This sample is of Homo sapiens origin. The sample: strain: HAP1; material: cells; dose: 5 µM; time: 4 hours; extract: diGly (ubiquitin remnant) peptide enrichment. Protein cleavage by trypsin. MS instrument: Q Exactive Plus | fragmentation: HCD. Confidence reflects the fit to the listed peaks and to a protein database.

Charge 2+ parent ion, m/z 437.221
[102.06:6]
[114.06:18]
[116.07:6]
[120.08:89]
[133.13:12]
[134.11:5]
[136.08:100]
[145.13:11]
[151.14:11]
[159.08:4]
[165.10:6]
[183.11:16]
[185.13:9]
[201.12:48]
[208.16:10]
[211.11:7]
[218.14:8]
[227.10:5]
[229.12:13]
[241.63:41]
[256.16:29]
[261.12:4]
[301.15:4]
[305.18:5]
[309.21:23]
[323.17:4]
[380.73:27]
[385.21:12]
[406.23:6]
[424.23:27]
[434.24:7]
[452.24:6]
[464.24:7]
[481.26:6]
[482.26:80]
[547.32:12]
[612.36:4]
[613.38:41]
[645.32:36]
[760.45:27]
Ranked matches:
* EVYPEAR(+10.01) | 99%
PTMs: a heavy SILAC label on R7
Chemical formula: C32[13C]6H58N6[15N]4O13
Protein match: Histone deacetylase complex subunit SAP18 (SAP18, O00422)
Fragment ions:
[102.06:6] (a1)
[114.06:18] (n/a)
[116.07:6] (n/a)
[120.08:89] (n/a)
[133.13:12] (n/a)
[134.11:5] (n/a)
[136.08:100] (imm. Y)
[145.13:11] (n/a)
[151.14:11] (n/a)
[159.08:4] (n/a)
[165.10:6] (n/a)
[183.11:16] (n/a)
[185.13:9] (y1)
[201.12:48] (a2)
[208.16:10] (n/a)
[211.11:7] (b2-H2O)
[218.14:8] (n/a)
[227.10:5] (int(PE))
[229.12:13] (b2)
[241.63:41] (y4^2+)
[256.16:29] (y2)
[261.12:4] (int(YP))
[301.15:4] (n/a)
[305.18:5] (n/a)
[309.21:23] (n/a)
[323.17:4] (y5^2+)
[380.73:27] (n/a)
[385.21:12] (y3)
[406.23:6] (n/a)
[424.23:27] (n/a)
[434.24:7] (n/a)
[452.24:6] (n/a)
[464.24:7] (n/a)
[481.26:6] (n/a)
[482.26:80] (y4)
[547.32:12] (n/a)
[612.36:4] (n/a)
[613.38:41] (n/a)
[645.32:36] (y5)
[760.45:27] (n/a)